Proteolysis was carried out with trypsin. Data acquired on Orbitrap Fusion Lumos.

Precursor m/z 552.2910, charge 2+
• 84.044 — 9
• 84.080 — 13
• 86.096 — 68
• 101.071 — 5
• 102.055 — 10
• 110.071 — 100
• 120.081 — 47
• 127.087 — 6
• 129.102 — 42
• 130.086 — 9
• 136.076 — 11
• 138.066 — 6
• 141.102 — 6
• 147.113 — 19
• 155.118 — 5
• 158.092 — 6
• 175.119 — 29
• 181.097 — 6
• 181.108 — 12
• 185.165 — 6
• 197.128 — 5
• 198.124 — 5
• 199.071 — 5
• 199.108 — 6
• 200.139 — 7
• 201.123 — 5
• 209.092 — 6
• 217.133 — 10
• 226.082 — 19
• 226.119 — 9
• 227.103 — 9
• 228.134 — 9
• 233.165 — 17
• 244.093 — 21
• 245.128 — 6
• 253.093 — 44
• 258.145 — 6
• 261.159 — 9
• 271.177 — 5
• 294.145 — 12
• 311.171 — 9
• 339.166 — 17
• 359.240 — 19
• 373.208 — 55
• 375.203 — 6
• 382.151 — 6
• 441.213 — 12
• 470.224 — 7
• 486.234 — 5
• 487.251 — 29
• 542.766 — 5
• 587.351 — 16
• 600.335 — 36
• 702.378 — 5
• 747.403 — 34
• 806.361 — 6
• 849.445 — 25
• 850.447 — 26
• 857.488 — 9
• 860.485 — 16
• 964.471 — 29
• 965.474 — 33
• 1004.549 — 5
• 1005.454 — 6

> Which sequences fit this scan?
ENLFINPEK (prob. 99%)

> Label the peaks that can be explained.
147.113,y1
373.208,y3
487.251,y4
600.335,y5
747.403,y6
860.485,y7
244.093,b2
129.102,y1-18
130.086,y1-17
258.145,y2-18
470.224,y4-17
226.082,b2-18
339.166,b3-18
486.234,b4-18
102.055,a1
375.203,int. NLF
84.044,immonium E-18
84.080,immonium K-17
86.096,immonium L/I
120.081,immonium F
Another precursor seems to contribute: HDFDIDALR/2 at m/z 551.27, with y1 175.119, b2 253.093, y3 359.240, y5 587.351, y6 702.378, y7 849.445, y8 964.471